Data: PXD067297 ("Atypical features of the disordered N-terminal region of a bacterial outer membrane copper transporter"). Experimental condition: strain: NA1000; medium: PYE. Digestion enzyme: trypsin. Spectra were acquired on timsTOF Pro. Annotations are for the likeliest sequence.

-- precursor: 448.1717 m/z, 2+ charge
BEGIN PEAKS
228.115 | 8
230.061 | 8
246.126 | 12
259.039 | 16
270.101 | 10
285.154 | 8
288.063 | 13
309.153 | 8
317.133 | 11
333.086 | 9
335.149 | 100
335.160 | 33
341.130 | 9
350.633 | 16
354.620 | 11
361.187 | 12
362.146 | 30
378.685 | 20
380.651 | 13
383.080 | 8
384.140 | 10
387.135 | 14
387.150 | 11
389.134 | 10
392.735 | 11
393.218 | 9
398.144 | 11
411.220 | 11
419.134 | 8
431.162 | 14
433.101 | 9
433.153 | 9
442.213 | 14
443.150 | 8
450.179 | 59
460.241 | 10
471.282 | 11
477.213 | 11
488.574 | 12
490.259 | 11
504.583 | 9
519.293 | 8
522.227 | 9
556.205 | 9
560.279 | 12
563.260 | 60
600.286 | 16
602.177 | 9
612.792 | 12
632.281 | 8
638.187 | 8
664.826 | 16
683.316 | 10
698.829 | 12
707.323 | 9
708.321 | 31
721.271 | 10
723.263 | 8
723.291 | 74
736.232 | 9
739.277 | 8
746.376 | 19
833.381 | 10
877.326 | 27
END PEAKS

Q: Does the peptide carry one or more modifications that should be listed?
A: Yes, modified as follows: carbamidomethylation on C3 and carbamidomethylation on C6.

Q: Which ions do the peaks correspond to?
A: y2 335.15 | y3 450.18 | y4 563.26 | y5 723.29 | y5++ 362.15 | b3 333.09 | y3-NH3 433.15

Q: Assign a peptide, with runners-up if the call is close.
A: GDC(cam)IDC(cam)R
Certainty: 95%

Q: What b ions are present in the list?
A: b3.

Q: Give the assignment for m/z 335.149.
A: m/z 335.149 is identified as y2, representing the last 2 residues (CR), charge 1+.

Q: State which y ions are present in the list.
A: y2, y3, y4 and y5.